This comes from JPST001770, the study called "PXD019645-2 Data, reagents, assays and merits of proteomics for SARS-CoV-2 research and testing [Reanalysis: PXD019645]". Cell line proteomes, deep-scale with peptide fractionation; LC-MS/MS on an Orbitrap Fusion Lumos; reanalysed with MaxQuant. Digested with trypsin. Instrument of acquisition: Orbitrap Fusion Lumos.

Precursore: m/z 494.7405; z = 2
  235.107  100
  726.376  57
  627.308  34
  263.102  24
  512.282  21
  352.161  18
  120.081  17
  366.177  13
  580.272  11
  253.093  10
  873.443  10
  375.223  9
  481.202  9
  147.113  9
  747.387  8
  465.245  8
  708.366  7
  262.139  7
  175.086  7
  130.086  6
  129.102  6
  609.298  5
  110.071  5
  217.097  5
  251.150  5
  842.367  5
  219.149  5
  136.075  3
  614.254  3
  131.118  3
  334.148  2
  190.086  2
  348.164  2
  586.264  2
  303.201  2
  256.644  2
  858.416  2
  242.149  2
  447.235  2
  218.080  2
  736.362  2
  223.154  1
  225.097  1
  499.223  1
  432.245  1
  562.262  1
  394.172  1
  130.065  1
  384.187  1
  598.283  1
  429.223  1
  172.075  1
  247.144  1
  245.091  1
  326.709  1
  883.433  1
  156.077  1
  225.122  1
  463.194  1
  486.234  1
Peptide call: DFVDHLDK
Match confidence: high, 99%
Runners-up: n/a
Modifications: none
Theoretical neutral mass: 987.4662 Da
Error: +0.3 ppm
Backbone bonds with an ion: 7 of 7
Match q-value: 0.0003
Observed mass: 987.466 Da
Residues whose order the peaks leave open: none
Assigned peaks:
* 235.107 = a2
* 726.376 = y6
* 627.308 = y5
* 263.102 = b2
* 512.282 = y4
* 352.161 = internal VDH
* 120.081 = imm(F)
* 366.177 = internal DHL
* 253.093 = internal DH
* 873.443 = y7
* 375.223 = y3
* 481.202 = internal DHLD
* 147.113 = y1
* 465.245 = internal VDHL
* 708.366 = y6-H2O
* 262.139 = y2
* 130.086 = y1-NH3
* 129.102 = y1-H2O
* 609.298 = y5-H2O
* 110.071 = imm(H)
* 251.150 = internal HL
* 842.367 = b7
* 219.149 = internal FV-CO
* 614.254 = b5
* 586.264 = a5
* 256.644 = y4²⁺
* 223.154 = internal HL-CO
* 225.097 = internal DH-CO
* 247.144 = internal FV
* 245.091 = b2-H2O